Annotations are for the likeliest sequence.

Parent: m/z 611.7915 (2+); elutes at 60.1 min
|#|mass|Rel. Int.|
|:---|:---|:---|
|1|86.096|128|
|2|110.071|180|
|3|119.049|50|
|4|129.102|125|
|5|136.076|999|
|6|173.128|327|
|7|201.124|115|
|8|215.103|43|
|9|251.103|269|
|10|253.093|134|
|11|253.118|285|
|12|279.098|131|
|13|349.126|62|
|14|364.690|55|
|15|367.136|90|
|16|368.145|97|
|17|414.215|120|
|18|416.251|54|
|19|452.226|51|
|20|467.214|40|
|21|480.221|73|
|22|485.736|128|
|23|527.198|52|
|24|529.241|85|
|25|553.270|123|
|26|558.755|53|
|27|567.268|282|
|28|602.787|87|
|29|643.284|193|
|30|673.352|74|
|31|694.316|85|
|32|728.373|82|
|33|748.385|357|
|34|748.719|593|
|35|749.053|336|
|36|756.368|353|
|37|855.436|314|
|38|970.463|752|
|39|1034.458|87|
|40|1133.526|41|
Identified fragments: 253.118 y2 +YA, 368.145 y3 +D, 467.214 y4 +V, 414.215 b3 +YLH, 529.241 b4 +D, 643.284 b5 +N, 756.368 b6 +I, 855.436 b7 +V, 970.463 b8 +D, 485.736 b8++, 1133.526 b9 +Y, 567.268 b9++, 558.755 b9-NH3++, 728.373 a6, 602.787 precursor-H2O++, 215.103 VD internal, 251.103 DY-CO internal, 253.093 HD internal, 279.098 DY internal, 367.136 HDN internal, 480.221 LHDN internal, 86.096 imm. L/I, 110.071 imm. H, 136.076 imm. Y
Candidates, best first:
- YLHDNIVDYA (prob. 0.99)
PTMs: none
Error: +1.5 ppm
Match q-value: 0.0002
Taxon: Homo sapiens
Order not fixed by the main ion series: Y1-H3

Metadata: The biological source of the sample is Homo sapiens. The sample: run type: fraction series; strain: SK-N-MC expressing HLA-A*02:01; material: cells; health: Ewing sarcoma; treatment: interferon gamma; dose: 100 IU/mL; time: 24 h; extract: HLA class I peptides (bb7.2 immunoprecipitation); fraction: 9. Keep in mind that nobody digested this sample with a protease before measuring it. Spectra from Orbitrap Fusion, fragmentation method HCD.